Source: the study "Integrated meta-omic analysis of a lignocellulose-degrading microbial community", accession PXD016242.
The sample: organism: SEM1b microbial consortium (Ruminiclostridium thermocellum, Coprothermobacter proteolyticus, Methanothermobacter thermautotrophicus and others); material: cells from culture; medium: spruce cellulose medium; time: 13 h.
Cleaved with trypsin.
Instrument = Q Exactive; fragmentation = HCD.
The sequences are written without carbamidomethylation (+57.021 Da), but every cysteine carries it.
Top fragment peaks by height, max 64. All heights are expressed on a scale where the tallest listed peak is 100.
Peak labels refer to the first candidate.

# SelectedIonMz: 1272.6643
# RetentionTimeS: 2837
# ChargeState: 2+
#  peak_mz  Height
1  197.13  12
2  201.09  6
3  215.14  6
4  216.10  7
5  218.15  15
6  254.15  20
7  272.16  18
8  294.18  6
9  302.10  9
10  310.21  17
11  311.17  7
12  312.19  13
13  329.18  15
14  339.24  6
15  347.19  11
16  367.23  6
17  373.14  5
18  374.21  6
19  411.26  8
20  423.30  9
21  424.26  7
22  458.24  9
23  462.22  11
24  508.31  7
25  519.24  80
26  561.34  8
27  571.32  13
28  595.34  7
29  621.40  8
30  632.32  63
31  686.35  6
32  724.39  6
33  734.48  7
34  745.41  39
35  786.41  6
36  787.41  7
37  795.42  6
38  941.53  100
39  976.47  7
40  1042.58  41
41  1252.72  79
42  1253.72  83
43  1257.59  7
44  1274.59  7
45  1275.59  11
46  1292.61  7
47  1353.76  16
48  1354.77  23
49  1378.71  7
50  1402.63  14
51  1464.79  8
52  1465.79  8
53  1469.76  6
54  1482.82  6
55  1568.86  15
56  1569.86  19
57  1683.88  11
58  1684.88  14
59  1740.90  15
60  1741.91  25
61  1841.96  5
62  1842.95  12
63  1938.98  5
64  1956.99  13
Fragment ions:
| m/z | ion |
|---|---|
| 218.15 | y2 |
| 347.19 | y3 |
| 462.22 | y4 |
| 519.24 | y5 |
| 632.32 | y6 |
| 745.41 | y7 |
| 941.53 | y9 |
| 1042.58 | y10 |
| 1252.72 | y12 |
| 1353.76 | y13 |
| 1683.88 | y16 |
| 1740.90 | y17 |
| 1841.96 | y18 |
| 272.16 | b3 |
| 1292.61 | b13 |
| 329.18 | y3-H2O |
| 1464.79 | y14-H2O |
| 1938.98 | y19-NH3 |
| 254.15 | b3-H2O |
| 367.23 | b4-H2O |
| 424.26 | b5-H2O |
| 571.32 | b6-H2O |
| 686.35 | b7-NH3 |
| 786.41 | b8-H2O |
| 1275.59 | b13-NH3 |
| 197.13 | internal PV |
| 201.09 | internal EA |
| 215.14 | internal TL |
| 216.10 | internal NT |
| 294.18 | internal TPI-H2O |
| 302.10 | internal GDE |
| 310.21 | internal PVI |
| 312.19 | internal TPI |
| 373.14 | internal GDEA |
| 411.26 | internal ITPV |
| 423.30 | internal PVII |
| 508.31 | internal PITPV |
| 595.34 | internal PVIIGD |
| 621.40 | internal PITPVI |
| 1253.72 | y12 iso1 |
| 1354.77 | y13 iso1 |
| 1465.79 | y14-H2O iso1 |
| 1684.88 | y16 iso1 |
| 1741.91 | y17 iso1 |
Matches:
  LGTLGFNTGNSETPITPVIIGDEAK | 99%
PTMs: none
Chemical formula: C112H182N28O39
Bond coverage: 14 of 24
Protein: 8-amino-7-ketopelargonate synthase (SAMN05660923_01919, A0A1H2ZYZ6)
Organism: Tepidimicrobium xylanilyticum
Observed mass: 2543.314 Da
Residues the ladder does not order: L1-T3, L4-N7, N10-E12, P14-I15, P17-V18, A24-K25